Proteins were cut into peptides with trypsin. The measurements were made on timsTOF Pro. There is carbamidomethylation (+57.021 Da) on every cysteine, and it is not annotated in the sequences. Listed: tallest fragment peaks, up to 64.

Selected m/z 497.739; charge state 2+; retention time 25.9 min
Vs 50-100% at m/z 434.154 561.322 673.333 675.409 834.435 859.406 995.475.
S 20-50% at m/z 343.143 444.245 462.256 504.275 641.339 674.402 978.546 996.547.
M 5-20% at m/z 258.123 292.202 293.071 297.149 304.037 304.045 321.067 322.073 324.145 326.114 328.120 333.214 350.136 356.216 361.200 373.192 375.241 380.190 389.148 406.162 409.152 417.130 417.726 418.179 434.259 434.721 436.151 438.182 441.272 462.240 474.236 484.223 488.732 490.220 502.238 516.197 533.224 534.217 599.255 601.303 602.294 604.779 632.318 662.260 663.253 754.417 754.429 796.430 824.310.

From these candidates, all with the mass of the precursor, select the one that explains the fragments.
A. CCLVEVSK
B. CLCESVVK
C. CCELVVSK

A.

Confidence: confident, 99%
Fragment matches:
a2	293.071
b2	321.067
y3	333.214
internal-CLV	373.192
a3	406.162
y7^2+	417.726
b3	434.154
internal-LVEV	441.272
y4-H2O	444.245
y4	462.256
parent-H2O^2+	488.732
b4	533.224
y5	561.322
b5	662.260
y6	674.402
y7	834.435